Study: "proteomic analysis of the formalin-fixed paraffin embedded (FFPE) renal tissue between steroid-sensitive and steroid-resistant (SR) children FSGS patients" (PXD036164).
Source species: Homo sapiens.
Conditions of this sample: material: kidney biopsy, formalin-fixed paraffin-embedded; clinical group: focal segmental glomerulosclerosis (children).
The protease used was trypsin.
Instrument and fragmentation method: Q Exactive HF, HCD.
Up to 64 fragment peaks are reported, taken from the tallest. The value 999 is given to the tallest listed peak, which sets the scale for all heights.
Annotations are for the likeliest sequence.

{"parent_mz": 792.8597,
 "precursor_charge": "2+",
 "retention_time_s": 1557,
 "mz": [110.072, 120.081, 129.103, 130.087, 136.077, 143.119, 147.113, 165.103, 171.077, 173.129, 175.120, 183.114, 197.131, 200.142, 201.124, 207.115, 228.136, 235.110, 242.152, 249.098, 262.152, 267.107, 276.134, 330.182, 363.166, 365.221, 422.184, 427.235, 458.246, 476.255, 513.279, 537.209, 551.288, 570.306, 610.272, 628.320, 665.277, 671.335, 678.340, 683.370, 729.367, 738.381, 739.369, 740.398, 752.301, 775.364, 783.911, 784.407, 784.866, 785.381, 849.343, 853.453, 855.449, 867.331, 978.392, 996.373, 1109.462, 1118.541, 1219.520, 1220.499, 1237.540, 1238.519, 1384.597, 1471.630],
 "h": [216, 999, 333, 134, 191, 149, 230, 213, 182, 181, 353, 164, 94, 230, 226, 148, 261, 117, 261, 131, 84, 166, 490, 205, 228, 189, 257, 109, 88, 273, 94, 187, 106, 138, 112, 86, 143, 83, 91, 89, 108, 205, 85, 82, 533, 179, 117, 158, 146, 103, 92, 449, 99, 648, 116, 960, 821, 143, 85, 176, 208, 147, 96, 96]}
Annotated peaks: {"y1": 175.120, "y2": 262.152, "y3": 422.184, "y4": 537.209, "y5": 665.277, "y6": 752.301, "y7": 867.331, "y8": 996.373, "y9": 1109.462, "y11": 1384.597, "y12": 1471.630, "b2": 201.124, "b4": 476.255, "y10-H2O": 1219.520, "y10-NH3": 1220.499, "b2-H2O": 183.114, "b3-H2O": 330.182, "b4-H2O": 458.246, "a2": 173.129, "internal-SF-CO": 207.115, "internal-SF": 235.110, "internal-QL": 242.152, "internal-FQ": 276.134, "internal-SFQ": 363.166, "imm F": 120.081}
Best hit: ISFQLEDSQDC(cam)SR
Confidence in the match: 0.99
Chemical formula: C64H101N19O26S
Theoretical neutral mass: 1583.6886 Da
Error: +10.3 ppm
Share of listed intensity explained: 56%
Backbone bonds with an ion: 11 of 12
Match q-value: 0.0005
Protein's organism: Homo sapiens
Neutral mass: 1583.705 Da
Termini: one end was not made by the enzyme
Order taken from the database: F3-Q4